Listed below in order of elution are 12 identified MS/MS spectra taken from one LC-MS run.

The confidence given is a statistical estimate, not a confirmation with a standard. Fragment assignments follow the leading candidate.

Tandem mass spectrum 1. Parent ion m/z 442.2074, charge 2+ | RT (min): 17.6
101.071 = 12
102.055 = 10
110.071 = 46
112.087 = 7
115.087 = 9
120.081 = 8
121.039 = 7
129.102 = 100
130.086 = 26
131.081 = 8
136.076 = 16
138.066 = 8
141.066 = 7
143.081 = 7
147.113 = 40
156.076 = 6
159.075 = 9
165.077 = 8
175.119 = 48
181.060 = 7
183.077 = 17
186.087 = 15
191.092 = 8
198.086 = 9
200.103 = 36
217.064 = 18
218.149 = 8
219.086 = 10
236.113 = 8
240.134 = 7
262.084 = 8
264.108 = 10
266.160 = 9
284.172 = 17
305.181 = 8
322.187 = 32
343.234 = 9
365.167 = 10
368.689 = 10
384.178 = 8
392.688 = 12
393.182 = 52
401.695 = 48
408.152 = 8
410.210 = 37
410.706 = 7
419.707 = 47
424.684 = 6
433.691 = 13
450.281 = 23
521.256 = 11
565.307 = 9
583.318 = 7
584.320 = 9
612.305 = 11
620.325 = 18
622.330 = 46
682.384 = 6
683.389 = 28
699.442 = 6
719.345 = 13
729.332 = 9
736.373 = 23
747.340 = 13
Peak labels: 175.12 (y1 +R), 322.19 (y2 +F), 450.28 (y3 +K), 565.31 (y4 +D), 622.33 (y5 +G), 736.37 (y6 +N), 368.69 (y6^2), 262.08 (b2 +M(ox)N), 719.35 (y6-NH3), 198.09 (b2-CH4SO), 410.21 (parent-CH4SO^2), 433.69 (parent-NH3^2), 112.09 (imm. R-NH3), 120.08 (imm. F)
Likeliest peptide: M(ox)NGDKFR
P(correct): 99%
Other possibilities: none
Error: -1.7 ppm
Bond coverage: 6 of 6
Neutral mass: 882.400 Da

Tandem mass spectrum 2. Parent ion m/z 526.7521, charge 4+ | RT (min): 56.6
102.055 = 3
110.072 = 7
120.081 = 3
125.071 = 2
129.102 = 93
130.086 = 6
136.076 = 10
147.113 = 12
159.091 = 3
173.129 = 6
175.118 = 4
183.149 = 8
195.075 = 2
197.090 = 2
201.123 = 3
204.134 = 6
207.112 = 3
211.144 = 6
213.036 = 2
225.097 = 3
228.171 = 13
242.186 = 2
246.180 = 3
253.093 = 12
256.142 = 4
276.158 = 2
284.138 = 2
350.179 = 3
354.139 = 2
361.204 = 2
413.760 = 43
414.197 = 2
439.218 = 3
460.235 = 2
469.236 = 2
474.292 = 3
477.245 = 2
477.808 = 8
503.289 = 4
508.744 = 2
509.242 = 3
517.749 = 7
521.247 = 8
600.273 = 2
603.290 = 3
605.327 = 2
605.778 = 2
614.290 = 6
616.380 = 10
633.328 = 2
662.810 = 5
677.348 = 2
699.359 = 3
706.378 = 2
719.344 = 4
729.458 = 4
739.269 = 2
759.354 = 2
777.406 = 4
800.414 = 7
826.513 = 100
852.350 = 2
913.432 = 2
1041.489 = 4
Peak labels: 147.11 (y1 +K), 204.13 (y2 +G), 477.25 (y4 +C(cam)L), 719.34 (y6 +NQ), 913.43 (y8 +GH), 1041.49 (y10 +GA), 521.25 (y10^2), 614.29 (y11^2 +W), 662.81 (y12^2 +P), 242.19 (b2 +LK), 633.33 (b5 +NYN), 439.22 (b7^2 +M(ox)P), 129.10 (y1-H2O), 130.09 (y1-NH3), 605.78 (y11-NH3^2), 110.07 (imm. H), 136.08 (imm. Y), 159.09 (imm. W)
Likeliest peptide: LKNYNM(ox)PWGAGHNQC(cam)LGK
P(correct): 99%
Other possibilities: none
Error: +0.7 ppm
Bond coverage: 10 of 17
Taxon: Mus musculus
Neutral mass: 2102.979 Da

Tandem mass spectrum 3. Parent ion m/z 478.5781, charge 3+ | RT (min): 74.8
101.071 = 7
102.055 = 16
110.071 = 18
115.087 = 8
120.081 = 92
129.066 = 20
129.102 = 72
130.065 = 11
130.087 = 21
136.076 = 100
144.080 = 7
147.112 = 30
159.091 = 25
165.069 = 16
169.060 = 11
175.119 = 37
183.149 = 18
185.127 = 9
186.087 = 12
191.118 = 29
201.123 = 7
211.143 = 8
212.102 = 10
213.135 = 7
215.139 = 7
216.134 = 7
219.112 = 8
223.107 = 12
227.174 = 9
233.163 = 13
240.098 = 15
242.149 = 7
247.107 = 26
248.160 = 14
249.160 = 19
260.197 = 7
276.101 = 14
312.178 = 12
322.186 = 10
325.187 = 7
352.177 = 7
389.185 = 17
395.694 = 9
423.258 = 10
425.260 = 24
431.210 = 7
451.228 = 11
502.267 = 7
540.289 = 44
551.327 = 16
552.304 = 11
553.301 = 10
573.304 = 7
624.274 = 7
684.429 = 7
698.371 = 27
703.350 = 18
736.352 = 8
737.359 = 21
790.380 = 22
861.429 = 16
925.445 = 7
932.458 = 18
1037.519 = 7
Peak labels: 175.12 (y1 +R), 312.18 (y2 +H), 425.26 (y3 +L), 213.14 (y3^2), 540.29 (y4 +D), 703.35 (y5 +Y), 352.18 (y5^2), 790.38 (y6 +S), 395.69 (y6^2), 861.43 (y7 +A), 431.21 (y7^2), 932.46 (y8 +A), 276.10 (b2 +M(ox)Q), 389.19 (b3 +L), 502.27 (b4 +L), 573.30 (b5 +A), 212.10 (b2-CH4SO), 325.19 (b3-CH4SO), 101.07 (imm. Q), 110.07 (imm. H), 136.08 (imm. Y)
Likeliest peptide: M(ox)QLLAASYDLHR
P(correct): 99%
Other possibilities: none
Error: -0.6 ppm
Bond coverage: 10 of 11
Taxon: Mus musculus
Neutral mass: 1432.712 Da

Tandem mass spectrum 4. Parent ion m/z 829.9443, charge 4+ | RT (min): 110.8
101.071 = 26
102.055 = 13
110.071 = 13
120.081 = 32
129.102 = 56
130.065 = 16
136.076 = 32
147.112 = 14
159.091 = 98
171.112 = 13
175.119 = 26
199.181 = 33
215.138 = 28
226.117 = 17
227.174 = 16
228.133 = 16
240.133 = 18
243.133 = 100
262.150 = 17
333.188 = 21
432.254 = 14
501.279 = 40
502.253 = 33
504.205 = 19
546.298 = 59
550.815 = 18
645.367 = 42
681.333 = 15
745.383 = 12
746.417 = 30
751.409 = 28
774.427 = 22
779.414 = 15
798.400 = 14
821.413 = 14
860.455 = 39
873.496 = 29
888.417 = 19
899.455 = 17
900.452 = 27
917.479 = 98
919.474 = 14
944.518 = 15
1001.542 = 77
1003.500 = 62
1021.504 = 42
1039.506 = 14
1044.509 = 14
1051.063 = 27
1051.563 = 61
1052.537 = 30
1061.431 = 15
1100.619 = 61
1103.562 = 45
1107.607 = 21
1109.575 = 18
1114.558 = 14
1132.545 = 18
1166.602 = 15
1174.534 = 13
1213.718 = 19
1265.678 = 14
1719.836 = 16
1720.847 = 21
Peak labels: 175.12 (y1 +R), 262.15 (y2 +S), 333.19 (y3 +A), 432.25 (y4 +V), 546.30 (y5 +N), 645.37 (y6 +V), 746.42 (y7 +T), 860.46 (y8 +N), 917.48 (y9 +G), 1103.56 (y10 +W), 1719.84 (y15), 1052.54 (y19^2), 774.43 (b8), 873.50 (b9 +V), 944.52 (b10 +A), 1001.54 (b11 +G), 501.28 (b11^2), 1100.62 (b12 +V), 550.82 (b12^2), 1213.72 (b13 +I), 1051.06 (b21^2), 1107.61 (b22^2 +I), 899.46 (y9-H2O), 900.45 (y9-NH3), 129.10 (a2), 171.11 (int. GL), 226.12 (int. PQ), 228.13 (int. LN), 504.21 (int. PQYD), 101.07 (imm. Q), 110.07 (imm. H), 136.08 (imm. Y), 159.09 (imm. W), 1051.56 (b21^2 13C), 1720.85 (y15 13C)
Likeliest peptide: VGLNHGPVVAGVIGAQKPQYDIWGNTVNVASR
P(correct): 99%
Other possibilities: none
Error: +0.1 ppm
Bond coverage: 18 of 31
Taxon: Mus musculus
Neutral mass: 3315.748 Da

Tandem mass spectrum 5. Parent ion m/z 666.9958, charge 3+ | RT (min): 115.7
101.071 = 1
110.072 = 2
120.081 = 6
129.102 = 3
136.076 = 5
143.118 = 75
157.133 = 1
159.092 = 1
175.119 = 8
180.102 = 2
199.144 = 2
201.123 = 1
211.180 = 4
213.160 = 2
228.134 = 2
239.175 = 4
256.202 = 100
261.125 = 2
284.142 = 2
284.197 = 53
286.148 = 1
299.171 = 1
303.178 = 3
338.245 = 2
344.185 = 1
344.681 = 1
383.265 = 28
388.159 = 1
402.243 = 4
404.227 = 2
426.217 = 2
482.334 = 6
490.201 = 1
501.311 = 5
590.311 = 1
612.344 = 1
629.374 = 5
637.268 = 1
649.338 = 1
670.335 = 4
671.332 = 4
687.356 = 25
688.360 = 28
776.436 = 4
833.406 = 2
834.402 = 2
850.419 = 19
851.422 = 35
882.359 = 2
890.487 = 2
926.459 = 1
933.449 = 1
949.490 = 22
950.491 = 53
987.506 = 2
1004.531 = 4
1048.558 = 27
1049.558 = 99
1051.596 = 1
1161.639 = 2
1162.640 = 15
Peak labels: 175.12 (y1 +R), 303.18 (y2 +Q), 402.24 (y3 +V), 501.31 (y4 +V), 629.37 (y5 +Q), 776.44 (y6 +F), 890.49 (y7 +N), 1004.53 (y8 +N), 261.13 (b2 +LM(ox)), 490.20 (b4 +ND), 637.27 (b5 +F), 882.36 (b8 +SSA), 286.15 (y2-NH3), 612.34 (y5-NH3), 987.51 (y8-NH3), 101.07 (imm. Q), 120.08 (imm. F)
Likeliest peptide: LM(ox)NDFSSALNNFQVVQR
P(correct): 90%
Other possibilities: none
Error: +1.3 ppm
Bond coverage: 12 of 16
Taxon: Mus musculus
Neutral mass: 1997.966 Da

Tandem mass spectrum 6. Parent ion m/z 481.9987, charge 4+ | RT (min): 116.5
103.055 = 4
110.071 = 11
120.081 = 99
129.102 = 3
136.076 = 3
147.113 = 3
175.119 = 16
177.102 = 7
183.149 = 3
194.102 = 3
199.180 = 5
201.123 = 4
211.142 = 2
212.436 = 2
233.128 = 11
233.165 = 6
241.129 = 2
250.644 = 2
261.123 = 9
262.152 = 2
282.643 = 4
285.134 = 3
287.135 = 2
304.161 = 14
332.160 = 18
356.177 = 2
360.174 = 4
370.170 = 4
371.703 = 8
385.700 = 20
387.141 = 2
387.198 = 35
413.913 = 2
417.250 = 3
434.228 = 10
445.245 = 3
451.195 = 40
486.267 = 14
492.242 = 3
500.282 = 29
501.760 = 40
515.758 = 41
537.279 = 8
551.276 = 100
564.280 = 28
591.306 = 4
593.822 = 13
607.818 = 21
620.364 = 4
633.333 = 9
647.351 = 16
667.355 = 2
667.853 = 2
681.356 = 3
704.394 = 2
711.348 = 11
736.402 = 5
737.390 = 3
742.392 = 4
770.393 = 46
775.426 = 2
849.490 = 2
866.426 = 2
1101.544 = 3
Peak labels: 175.12 (y1 +R), 304.16 (y2 +E), 451.20 (y3 +M(ox)), 564.28 (y4 +L), 282.64 (y4^2), 711.35 (y5 +F), 356.18 (y5^2), 486.27 (b4), 633.33 (b5 +F), 770.39 (b6 +H), 385.70 (b6^2), 434.23 (b7^2 +P), 515.76 (b8^2 +Y), 1101.54 (b9 +A), 551.28 (b9^2), 607.82 (b10^2 +I), 681.36 (b11^2 +F), 287.14 (y2-NH3), 387.20 (y3-CH4SO), 500.28 (y4-CH4SO), 250.64 (y4-CH4SO^2), 647.35 (y5-CH4SO), 241.13 (b2-NH3), 233.13 (int. PY-CO), 261.12 (int. PY), 285.13 (int. FH), 332.16 (int. PYA), 445.25 (int. PYAI), 110.07 (imm. H), 120.08 (imm. F), 136.08 (imm. Y)
Likeliest peptide: TRLDFHPYAIFLM(ox)ER
P(correct): 99%
Other possibilities: none
Error: -0.4 ppm
Bond coverage: 11 of 14
Taxon: Mus musculus
Neutral mass: 1923.966 Da

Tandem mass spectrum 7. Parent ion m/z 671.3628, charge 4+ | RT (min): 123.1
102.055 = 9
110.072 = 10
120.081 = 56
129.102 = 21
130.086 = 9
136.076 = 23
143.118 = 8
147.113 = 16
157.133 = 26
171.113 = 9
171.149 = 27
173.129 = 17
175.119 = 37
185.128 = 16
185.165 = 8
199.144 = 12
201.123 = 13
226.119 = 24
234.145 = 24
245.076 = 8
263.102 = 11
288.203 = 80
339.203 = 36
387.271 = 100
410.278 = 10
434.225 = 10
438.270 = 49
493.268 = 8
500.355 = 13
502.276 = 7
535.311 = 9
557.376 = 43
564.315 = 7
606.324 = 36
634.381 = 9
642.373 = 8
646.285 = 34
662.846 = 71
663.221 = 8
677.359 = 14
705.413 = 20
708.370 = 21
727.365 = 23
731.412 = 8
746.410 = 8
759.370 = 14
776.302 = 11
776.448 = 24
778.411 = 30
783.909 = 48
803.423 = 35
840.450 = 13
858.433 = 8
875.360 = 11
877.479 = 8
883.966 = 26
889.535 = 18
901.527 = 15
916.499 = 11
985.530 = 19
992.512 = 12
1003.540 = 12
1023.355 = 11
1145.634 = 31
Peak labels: 147.11 (y1 +K), 234.15 (y2 +S), 434.23 (y4 +AE), 662.85 (y13^2), 727.37 (y14^2 +E), 783.91 (y15^2 +L), 840.45 (y16^2 +L), 883.97 (y17^2 +S), 201.12 (b3^2 +LRM), 803.42 (b7), 916.50 (b8 +L), 1003.54 (b9 +S), 502.28 (b9^2), 129.10 (y1-H2O), 130.09 (y1-NH3), 985.53 (b9-H2O), 493.27 (b9-H2O^2), 102.06 (imm. E), 120.08 (imm. F)
Likeliest peptide: LRMPTFGLSLLEPRPSGPEAVAESK
P(correct): 90%
Other possibilities: none
Error: +0.4 ppm
Bond coverage: 10 of 24
Taxon: Mus musculus
Neutral mass: 2681.422 Da
Another precursor seems to contribute: M(ox)ESEQSADEVLAAVSTSLK, charge 3, m/z 670.99; its peaks: 535.31 (y5), 634.38 (y6), 705.41 (y7), 776.45 (y8), 889.54 (y9), 1023.36 (b9)

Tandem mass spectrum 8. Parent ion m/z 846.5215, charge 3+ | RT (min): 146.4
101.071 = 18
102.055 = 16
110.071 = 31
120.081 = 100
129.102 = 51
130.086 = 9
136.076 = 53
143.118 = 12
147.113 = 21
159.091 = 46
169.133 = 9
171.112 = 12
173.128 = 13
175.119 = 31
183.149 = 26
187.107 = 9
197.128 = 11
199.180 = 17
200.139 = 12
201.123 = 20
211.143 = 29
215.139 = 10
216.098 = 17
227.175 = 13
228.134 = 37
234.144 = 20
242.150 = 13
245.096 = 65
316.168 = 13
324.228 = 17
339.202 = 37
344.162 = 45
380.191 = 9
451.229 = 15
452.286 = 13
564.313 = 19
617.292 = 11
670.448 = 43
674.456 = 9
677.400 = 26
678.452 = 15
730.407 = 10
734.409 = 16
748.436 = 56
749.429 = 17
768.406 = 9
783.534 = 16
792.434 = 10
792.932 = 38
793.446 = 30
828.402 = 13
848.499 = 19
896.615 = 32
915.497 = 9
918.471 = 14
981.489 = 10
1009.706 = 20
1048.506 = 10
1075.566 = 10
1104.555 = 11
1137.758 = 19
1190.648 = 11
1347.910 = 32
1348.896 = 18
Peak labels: 147.11 (y1 +K), 234.14 (y2 +S), 670.45 (y6), 783.53 (y7 +L), 896.62 (y8 +I), 1009.71 (y9 +I), 1137.76 (y10 +Q), 1347.91 (y12 +PL), 674.46 (y12^2), 380.19 (b3 +EHL), 451.23 (b4 +A), 564.31 (b5 +L), 677.40 (b6 +L), 339.20 (b6^2), 748.44 (b7 +A), 1190.65 (b11), 129.10 (y1-H2O), 130.09 (y1-NH3), 102.06 (a1), 324.23 (int. ILP), 344.16 (int. VPM(ox)), 452.29 (int. PLQI), 678.45 (int. PLQIIL), 101.07 (imm. Q), 110.07 (imm. H)
Likeliest peptide: EHLALLAVPM(ox)VPLQIILPLLISK
P(correct): 98%
Other possibilities: none
Error: -0.1 ppm
Bond coverage: 13 of 22
Taxon: Mus musculus
Neutral mass: 2536.543 Da

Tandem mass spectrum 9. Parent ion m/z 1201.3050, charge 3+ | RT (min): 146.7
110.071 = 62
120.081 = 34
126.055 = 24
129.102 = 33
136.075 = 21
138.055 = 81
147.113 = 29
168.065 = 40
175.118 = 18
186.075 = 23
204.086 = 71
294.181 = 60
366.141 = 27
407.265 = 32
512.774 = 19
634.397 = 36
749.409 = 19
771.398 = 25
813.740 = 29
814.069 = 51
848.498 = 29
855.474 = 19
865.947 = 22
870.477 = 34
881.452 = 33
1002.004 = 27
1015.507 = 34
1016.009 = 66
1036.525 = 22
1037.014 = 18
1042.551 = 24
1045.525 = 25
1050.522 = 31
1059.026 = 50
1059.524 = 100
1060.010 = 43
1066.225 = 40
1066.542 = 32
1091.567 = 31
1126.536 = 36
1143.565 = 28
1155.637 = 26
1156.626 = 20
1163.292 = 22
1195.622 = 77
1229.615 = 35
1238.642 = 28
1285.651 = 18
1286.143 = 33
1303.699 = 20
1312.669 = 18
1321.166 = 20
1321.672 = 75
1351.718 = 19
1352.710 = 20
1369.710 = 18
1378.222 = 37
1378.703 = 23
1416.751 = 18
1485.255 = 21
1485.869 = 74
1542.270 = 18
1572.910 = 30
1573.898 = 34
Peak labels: 147.11 (y1 +K), 294.18 (y2 +F), 407.27 (y3 +L), 634.40 (y5 +NL), 749.41 (y6 +D), 848.50 (y7 +V), 1485.87 (y14), 1572.91 (y15 +S), 855.47 (y16^2 +H), 771.40 (b7), 870.48 (b8 +V), 1042.55 (b10 +TA), 1155.64 (b11 +L), 1416.75 (b13 +FN), 1015.51 (b18^2), 1059.03 (b19^2 +S), 1285.65 (b24^2), 1321.17 (b25^2 +A), 129.10 (y1-H2O), 512.77 (b10-H2O^2), 1050.52 (b19-NH3^2), 1312.67 (b25-NH3^2), 1195.62 (parent-NH3^3), 110.07 (imm. H), 120.08 (imm. F), 136.08 (imm. Y), 1016.01 (b18^2 13C), 1059.52 (b19^2 13C), 1286.14 (b24^2 13C)
Likeliest peptide: DRGELTVVTALFNNQAYHSPATALAIVDNLLFK
P(correct): 99%
Other possibilities: none
Error: -0.2 ppm
Bond coverage: 16 of 32
Taxon: Mus musculus
Neutral mass: 3600.893 Da

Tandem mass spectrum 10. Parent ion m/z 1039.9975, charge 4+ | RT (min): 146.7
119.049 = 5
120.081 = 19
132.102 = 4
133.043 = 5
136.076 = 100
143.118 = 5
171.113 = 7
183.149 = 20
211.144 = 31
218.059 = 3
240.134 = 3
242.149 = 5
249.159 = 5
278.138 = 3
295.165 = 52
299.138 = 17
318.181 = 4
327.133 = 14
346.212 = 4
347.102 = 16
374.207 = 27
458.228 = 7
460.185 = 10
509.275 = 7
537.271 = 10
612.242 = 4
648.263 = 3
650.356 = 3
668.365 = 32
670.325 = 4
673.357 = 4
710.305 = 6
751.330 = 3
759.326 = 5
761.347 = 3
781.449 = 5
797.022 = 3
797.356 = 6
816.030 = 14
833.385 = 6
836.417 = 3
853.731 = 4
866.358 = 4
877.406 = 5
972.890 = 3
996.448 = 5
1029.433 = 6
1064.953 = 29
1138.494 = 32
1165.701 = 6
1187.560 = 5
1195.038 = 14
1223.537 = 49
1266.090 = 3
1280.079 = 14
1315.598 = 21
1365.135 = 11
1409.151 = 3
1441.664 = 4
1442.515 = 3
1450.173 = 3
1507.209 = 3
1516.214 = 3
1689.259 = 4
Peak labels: 132.10 (y1 +I), 295.17 (y2 +Y), 458.23 (y3 +Y), 668.37 (y5 +PL), 781.45 (y6 +L), 171.11 (b2 +LG), 751.33 (b7), 866.36 (b8 +D), 972.89 (b19^2), 1029.43 (b20^2 +L), 1064.95 (b21^2 +A), 710.31 (b21^3), 1138.49 (b22^2 +F), 759.33 (b22^3), 1195.04 (b23^2 +L), 797.02 (b23^3), 1223.54 (b24^2 +G), 816.03 (b24^3), 1280.08 (b25^2 +L), 853.73 (b25^3), 1315.60 (b26^2 +A), 877.41 (b26^3), 1365.14 (b27^2 +V), 612.24 (b12-NH3^2), 1450.17 (b29-H2O^2), 1507.21 (b30-NH3^2), 143.12 (a2), 183.15 (int. LP-CO), 211.14 (int. LP), 218.06 (int. C(cam)G), 242.15 (int. GLA), 299.14 (int. YY-CO), 318.18 (int. FLG), 327.13 (int. YY), 347.10 (int. C(cam)GE), 374.21 (int. PLY), 460.19 (int. LC(cam)GE), 537.27 (int. PLYY), 120.08 (imm. F), 133.04 (imm. C(cam)), 136.08 (imm. Y), 797.36 (b23^3 13C)
Likeliest peptide: LGQEEGHDTGSESDSSGRDLAFLGLAVSTLC(cam)GELPLYYI
P(correct): 90%
Other possibilities: none
Error: +0.6 ppm
Bond coverage: 17 of 38
Taxon: Mus musculus
Neutral mass: 4155.961 Da

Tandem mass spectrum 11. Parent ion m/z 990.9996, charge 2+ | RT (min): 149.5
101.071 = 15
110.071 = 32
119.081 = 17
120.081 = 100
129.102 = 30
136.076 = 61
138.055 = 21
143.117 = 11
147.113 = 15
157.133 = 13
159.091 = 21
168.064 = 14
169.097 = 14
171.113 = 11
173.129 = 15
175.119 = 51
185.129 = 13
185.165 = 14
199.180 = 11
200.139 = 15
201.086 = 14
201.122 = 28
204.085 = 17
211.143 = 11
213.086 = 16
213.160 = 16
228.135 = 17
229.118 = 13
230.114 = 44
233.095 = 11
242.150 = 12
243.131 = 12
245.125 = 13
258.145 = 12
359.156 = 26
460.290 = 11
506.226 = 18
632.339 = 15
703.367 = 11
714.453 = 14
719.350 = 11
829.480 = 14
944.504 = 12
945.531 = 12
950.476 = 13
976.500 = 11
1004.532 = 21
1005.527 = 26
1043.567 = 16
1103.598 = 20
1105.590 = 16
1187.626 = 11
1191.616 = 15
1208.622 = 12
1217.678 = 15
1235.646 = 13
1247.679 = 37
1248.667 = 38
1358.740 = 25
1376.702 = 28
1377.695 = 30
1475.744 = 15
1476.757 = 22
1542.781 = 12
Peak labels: 175.12 (y1 +R), 714.45 (y6), 829.48 (y7 +D), 944.50 (y8 +D), 1043.57 (y9 +V), 1247.68 (y11 +GF), 1376.70 (y12 +E), 230.11 (b2 +TQ), 359.16 (b3 +E), 506.23 (b4 +F), 213.09 (b2-NH3), 101.07 (imm. Q), 120.08 (imm. F), 1377.70 (y12 13C)
Likeliest peptide: TQEFVEGFVDDLLEALR
P(correct): 99%
Other possibilities: none
Error: +0.3 ppm
Bond coverage: 10 of 16
Taxon: Mus musculus
Neutral mass: 1979.985 Da

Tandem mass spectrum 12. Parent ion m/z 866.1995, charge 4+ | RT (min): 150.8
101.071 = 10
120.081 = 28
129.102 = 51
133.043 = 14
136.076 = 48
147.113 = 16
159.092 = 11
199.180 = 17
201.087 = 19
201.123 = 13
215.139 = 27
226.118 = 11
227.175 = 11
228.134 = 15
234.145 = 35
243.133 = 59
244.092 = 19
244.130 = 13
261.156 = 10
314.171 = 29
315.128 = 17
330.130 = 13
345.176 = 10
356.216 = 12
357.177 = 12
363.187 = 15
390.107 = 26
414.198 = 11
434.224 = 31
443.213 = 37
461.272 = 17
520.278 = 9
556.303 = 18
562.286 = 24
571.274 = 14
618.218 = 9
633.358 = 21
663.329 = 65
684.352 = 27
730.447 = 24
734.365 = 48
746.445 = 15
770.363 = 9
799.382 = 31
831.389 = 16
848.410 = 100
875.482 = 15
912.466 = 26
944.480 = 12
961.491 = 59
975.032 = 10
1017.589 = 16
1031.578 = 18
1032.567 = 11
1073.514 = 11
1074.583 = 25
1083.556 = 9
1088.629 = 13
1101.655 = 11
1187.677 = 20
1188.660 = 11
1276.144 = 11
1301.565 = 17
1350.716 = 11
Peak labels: 147.11 (y1 +K), 234.15 (y2 +S), 363.19 (y3 +E), 434.22 (y4 +A), 562.29 (y5 +Q), 663.33 (y6 +T), 734.37 (y7 +A), 848.41 (y8 +N), 961.49 (y9 +L), 1074.58 (y10 +I), 1350.72 (y12 +YL), 975.03 (y17^2), 1031.58 (y18^2 +L), 243.13 (b2 +IE), 314.17 (b3 +A), 443.21 (b4 +E), 684.35 (b6 +LQ), 799.38 (b7 +D), 912.47 (b8 +I), 1301.57 (b11 +C(cam)ND), 129.10 (y1-H2O), 345.18 (y3-H2O), 831.39 (y8-NH3), 215.14 (a2), 199.18 (int. LL-CO), 201.09 (int. EA), 227.18 (int. LL), 228.13 (int. LN), 244.09 (int. QD), 244.13 (int. DK), 330.13 (int. EAE), 356.22 (int. LEL), 357.18 (int. LQD), 390.11 (int. C(cam)ND), 520.28 (int. LDKY), 101.07 (imm. Q), 133.04 (imm. C(cam)), 136.08 (imm. Y)
Likeliest peptide: IEAELQDIC(cam)NDVLELLDKYLILNATQAESK
P(correct): 99%
Other possibilities: none
Error: +1.2 ppm
Bond coverage: 20 of 29
Taxon: Mus musculus
Neutral mass: 3460.769 Da

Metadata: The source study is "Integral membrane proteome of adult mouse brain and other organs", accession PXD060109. Organism: Mus musculus. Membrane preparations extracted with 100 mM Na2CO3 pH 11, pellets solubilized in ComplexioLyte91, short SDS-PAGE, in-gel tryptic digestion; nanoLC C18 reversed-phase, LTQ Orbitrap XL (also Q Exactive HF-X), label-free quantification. Experimental condition: genotype: wild type; material: lung; extract: integral membrane fraction (carbonate-extracted); time: adult. Enzymatic digestion was performed using trypsin.